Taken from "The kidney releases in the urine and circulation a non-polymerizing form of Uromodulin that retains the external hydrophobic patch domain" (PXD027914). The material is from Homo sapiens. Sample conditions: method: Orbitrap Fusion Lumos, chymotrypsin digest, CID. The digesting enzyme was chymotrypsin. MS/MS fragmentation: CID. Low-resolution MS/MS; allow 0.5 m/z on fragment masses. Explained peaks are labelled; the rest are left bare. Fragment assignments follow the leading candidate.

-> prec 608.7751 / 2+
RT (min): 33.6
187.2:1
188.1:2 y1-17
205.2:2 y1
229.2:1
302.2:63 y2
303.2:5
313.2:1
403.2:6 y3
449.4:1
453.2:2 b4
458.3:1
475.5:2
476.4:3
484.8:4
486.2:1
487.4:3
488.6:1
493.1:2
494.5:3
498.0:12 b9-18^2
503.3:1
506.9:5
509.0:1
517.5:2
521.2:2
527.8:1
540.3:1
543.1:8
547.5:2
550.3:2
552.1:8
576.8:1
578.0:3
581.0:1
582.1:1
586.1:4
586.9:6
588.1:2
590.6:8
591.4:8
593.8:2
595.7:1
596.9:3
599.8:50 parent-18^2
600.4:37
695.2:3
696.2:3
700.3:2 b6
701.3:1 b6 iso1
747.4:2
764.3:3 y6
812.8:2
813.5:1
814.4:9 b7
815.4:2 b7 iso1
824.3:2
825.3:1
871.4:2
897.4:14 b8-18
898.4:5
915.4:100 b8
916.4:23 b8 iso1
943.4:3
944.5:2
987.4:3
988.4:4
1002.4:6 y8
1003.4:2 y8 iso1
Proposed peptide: TLTHSC(cam)NTPW (confidence 99%)
PTMs: carbamidomethylation on C6 | Formula: C52H77N15O17S | Precursor mass error: +1.1 ppm | Matched intensity: 64% | Species: Homo sapiens | Stretches of unproven order: T1-L2, T3-H4, S5-C6